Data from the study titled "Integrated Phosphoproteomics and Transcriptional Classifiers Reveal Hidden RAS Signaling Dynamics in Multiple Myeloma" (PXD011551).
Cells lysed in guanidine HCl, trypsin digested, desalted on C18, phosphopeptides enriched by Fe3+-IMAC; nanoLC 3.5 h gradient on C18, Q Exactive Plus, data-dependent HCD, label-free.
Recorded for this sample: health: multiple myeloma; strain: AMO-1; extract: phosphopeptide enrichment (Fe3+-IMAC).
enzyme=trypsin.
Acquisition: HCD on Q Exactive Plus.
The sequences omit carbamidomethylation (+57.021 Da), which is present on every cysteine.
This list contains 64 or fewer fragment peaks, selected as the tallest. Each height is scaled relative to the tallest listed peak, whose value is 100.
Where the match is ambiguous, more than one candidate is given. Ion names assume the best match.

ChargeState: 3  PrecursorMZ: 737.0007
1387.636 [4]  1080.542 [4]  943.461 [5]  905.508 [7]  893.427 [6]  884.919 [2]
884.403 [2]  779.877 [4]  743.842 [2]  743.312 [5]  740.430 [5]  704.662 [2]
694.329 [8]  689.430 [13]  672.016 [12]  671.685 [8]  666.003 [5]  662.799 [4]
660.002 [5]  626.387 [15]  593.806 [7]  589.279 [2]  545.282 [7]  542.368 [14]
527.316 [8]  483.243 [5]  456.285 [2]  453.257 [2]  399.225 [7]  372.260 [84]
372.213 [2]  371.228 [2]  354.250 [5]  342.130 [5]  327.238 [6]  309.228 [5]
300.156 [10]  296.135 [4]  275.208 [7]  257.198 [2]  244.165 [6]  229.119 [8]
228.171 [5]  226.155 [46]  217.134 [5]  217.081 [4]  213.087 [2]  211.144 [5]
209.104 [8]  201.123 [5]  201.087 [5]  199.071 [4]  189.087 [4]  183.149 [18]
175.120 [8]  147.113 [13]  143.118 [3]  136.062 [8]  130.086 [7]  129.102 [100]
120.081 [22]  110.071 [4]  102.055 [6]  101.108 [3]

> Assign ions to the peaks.
a(1) = 101.11, immonium E = 102.06, immonium F = 120.08, y(1)-H2O = 129.10, y(1)-NH3 = 130.09, y(1) = 147.11, b(2)-NH3 = 211.14, b(2) = 228.17, y(2)-H2O = 257.20, y(2) = 275.21, internal VEA = 300.16, b(3)-H2O = 309.23, b(3) = 327.24, y(3)-H2O = 354.25, y(3) = 372.26, internal VVEA = 399.23, y(8)(2+) = 453.26, b(4) = 456.29, b(5) = 527.32, y(5) = 542.37, y(10)-H3PO4(2+) = 545.28, b(6) = 626.39, y(6) = 689.43, b(7) = 740.43, y(13)-H3PO4(2+) = 743.31, y(8) = 905.51

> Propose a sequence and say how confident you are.
KVVEAVNS[Phospho]DS[Phospho]DSEFGIPKK (prob. 99%)

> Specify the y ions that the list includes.
y1, y2, y3, y5, y6 and y8.

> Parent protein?
DNA topoisomerase 2-beta (TOP2B, Q02880), residues 1515 to 1533.